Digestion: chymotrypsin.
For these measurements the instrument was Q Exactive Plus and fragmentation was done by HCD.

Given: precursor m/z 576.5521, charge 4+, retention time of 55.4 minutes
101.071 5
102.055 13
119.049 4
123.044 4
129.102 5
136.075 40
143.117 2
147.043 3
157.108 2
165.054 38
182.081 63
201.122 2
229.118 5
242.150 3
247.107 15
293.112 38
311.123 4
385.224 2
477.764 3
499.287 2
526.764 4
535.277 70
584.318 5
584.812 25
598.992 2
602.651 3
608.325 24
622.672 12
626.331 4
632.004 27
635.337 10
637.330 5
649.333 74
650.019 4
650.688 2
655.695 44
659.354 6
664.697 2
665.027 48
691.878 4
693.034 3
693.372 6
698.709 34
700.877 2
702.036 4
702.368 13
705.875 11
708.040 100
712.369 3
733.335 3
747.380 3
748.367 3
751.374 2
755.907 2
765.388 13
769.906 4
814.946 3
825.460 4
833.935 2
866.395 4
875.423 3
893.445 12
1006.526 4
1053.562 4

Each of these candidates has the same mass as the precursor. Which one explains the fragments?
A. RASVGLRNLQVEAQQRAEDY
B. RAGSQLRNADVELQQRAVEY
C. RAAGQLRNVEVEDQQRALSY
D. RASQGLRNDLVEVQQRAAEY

B; RAGSQLRNADVELQQRAVEY.

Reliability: 0.99
Fragment ions:
ion	m/z
b19³⁺	708.040
b12²⁺	649.333
b10²⁺	535.277
y1	182.081
b18³⁺	665.027
imm Y	136.075
y2-H2O	293.112
b17³⁺	632.004
b11²⁺	584.812
b16³⁺	608.325
y6	765.388
imm E	102.055
y7	893.445
b13²⁺	705.875
y5	637.330
imm Q	101.071
int VE	229.118
y2	311.123
b14²⁺	769.906
b10-NH3²⁺	526.764
y8	1006.526
int QL	242.150
y6-H2O	747.380
y6-NH3	748.367
b9²⁺	477.764
int VE-CO	201.122
b15²⁺	833.935
b7²⁺	385.224